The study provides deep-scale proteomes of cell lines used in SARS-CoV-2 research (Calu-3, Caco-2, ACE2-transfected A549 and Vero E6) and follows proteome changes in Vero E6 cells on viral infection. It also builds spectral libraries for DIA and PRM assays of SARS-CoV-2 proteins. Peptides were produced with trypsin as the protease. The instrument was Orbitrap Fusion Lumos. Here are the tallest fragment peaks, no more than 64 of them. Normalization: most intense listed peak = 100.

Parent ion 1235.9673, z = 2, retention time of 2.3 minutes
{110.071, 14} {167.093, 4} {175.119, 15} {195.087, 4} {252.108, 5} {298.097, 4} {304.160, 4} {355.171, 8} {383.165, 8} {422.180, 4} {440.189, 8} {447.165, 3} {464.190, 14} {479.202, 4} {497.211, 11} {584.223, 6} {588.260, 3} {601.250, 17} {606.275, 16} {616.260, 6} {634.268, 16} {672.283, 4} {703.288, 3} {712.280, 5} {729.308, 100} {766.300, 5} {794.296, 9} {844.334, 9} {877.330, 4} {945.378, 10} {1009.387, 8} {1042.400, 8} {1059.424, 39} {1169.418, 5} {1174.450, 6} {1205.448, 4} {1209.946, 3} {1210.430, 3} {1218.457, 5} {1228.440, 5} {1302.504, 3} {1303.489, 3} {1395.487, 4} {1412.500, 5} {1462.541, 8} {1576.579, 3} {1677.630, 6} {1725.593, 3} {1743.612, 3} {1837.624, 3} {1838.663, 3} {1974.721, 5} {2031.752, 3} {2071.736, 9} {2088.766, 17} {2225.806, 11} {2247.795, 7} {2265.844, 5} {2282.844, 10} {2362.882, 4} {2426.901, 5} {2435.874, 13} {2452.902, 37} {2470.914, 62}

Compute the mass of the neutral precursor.
Subtract 1.00728 from the m/z and multiply the result by 2: 2469.920 Da.

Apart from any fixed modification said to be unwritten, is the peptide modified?
Reportable modification: yes; carbamidomethylation on C8, carbamidomethylation on C11 and carbamidomethylation on C20.

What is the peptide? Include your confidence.
STGHGGHC(cam)TNC(cam)QDNTDGAHC(cam)ER (high)

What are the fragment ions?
{"175.12": "y1 +R", "304.16": "y2 +E", "464.19": "y3 +C(cam)", "601.25": "y4 +H", "672.28": "y5 +A", "729.31": "y6 +G", "844.33": "y7 +D", "945.38": "y8 +T", "1059.42": "y9 +N", "1174.45": "y10 +D", "1302.50": "y11 +Q", "1462.54": "y12 +C(cam)", "1576.58": "y13 +N", "1677.63": "y14 +T", "1974.72": "y16 +HC(cam)", "2031.75": "y17 +G", "2088.77": "y18 +G", "2225.81": "y19 +H", "2282.84": "y20 +G", "383.17": "b4", "440.19": "b5 +G", "497.21": "b6 +G", "634.27": "b7 +H", "794.30": "b8 +C(cam)", "1009.39": "b10 +TN", "1169.42": "b11 +C(cam)", "1412.50": "b13 +QD", "447.17": "y3-NH3", "584.22": "y4-NH3", "712.28": "y6-NH3", "1042.40": "y9-NH3", "2071.74": "y18-NH3", "422.18": "b5-H2O", "479.20": "b6-H2O", "616.26": "b7-H2O", "877.33": "b9-H2O", "1395.49": "b13-NH3", "1725.59": "b16-NH3", "355.17": "a4", "606.28": "a7", "766.30": "a8", "2470.91": "parent", "167.09": "int. GH-CO", "195.09": "int. GH", "252.11": "int. GHG", "298.10": "int. HC(cam)", "110.07": "imm(H)"}